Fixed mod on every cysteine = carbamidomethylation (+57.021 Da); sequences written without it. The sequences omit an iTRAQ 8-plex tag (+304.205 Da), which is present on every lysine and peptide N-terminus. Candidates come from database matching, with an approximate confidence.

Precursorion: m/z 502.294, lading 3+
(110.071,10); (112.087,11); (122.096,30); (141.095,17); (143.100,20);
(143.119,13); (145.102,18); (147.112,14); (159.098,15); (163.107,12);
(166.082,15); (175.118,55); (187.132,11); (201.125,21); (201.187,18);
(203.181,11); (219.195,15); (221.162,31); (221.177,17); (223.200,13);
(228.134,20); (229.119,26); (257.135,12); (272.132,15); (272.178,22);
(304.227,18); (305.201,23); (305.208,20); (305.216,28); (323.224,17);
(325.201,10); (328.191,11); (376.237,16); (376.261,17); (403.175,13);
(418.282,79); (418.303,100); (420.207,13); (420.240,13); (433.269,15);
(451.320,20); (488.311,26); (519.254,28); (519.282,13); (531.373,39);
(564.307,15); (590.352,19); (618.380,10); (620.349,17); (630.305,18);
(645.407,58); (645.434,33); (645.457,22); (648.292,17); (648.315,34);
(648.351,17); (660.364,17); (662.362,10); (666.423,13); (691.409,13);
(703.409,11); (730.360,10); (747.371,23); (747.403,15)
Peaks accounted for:
m/z 175.118: y_1 +R
m/z 420.207: y_3 +MN
m/z 648.315: y_5 +EV
m/z 747.371: y_6 +V
m/z 418.303: b_1 +I
m/z 531.373: b_2 +I
m/z 645.434: b_3 +N
m/z 272.132: y_2-17
m/z 403.175: y_3-17
m/z 630.305: y_5-18
m/z 730.360: y_6-17
m/z 112.087: R-17 immonium
Peptide: IINIVEVMNR - secure
PTMs: only the fixed ones | Elemental formula: C59[13C]7H117N18[15N]O18S | Calculated mass: 1503.8750 Da | Protein match: Autophagy-related protein 101 (ATG101, A0ABI7ZJA9) | Residues: 261-270

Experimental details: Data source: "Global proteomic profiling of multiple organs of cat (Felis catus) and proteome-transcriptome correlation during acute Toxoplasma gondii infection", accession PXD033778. Sample: Felis catus. Cats were orally infected with Toxoplasma gondii PRU cysts or given PBS, and six organs were harvested on day 7 post-infection. iTRAQ 8-plex proteomics compared infected and control cats in each organ. Conditions of this sample: time: 7 days post-infection. Proteolysis was carried out with trypsin. Mass spectrometer used: TripleTOF 5600.